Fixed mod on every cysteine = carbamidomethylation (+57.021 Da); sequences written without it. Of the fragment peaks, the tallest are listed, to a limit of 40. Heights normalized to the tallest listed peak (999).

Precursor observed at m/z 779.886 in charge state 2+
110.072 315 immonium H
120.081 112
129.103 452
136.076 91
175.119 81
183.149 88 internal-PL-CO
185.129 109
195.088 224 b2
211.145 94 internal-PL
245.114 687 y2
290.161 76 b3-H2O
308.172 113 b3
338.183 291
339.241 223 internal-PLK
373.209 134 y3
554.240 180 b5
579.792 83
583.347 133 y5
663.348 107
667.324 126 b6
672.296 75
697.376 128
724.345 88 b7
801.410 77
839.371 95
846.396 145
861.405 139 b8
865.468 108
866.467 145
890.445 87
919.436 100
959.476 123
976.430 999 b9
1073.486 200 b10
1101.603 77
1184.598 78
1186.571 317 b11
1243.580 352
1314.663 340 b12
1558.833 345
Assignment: HGLMDIGHDPLKPE
Confidence: 99%
Alternative assignments: -
Chemical formula: C68H107N19O21S; Backbone bonds with an ion: 10 of 13; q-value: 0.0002; Species: Streptomyces rimosus; Stretches of unproven order: H1-G2, M4-D5, P13-E14

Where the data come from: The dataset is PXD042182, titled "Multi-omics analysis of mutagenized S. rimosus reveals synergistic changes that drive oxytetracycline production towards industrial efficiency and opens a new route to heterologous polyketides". In terms of species, the sample is from Streptomyces rimosus subsp. rimosus. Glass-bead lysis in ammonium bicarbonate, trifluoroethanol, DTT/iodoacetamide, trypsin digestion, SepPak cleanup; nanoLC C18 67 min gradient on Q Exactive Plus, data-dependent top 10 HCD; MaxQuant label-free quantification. Sample conditions: material: cells. Digestion protease: trypsin. Peaks come from MaxQuant's processed lists, in which most multiply charged fragments are given as 1+.